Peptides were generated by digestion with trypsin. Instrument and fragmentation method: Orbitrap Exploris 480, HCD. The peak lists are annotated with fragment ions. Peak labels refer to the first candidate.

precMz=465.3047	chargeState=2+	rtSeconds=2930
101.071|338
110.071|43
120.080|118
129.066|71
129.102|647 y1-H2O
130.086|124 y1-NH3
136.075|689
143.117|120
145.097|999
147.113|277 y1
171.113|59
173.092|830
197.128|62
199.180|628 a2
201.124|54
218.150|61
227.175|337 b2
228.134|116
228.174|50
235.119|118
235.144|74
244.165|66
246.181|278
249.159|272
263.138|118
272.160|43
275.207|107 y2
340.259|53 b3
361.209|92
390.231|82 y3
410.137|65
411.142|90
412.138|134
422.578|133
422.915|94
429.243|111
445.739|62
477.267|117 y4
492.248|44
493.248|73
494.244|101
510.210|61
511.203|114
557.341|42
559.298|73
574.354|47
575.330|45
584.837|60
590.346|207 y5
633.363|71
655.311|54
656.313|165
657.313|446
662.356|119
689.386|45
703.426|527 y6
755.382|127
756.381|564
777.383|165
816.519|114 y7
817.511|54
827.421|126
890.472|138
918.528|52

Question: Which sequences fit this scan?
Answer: LLLISDKK
Estimated probability: 0.99
Probably co-isolated: TAVYMDVK, charge 2, m/z 463.74; its peaks: 173.092 b2; 246.181 y2; 272.160 b3; 361.209 y3; 492.248 y4; 655.311 y5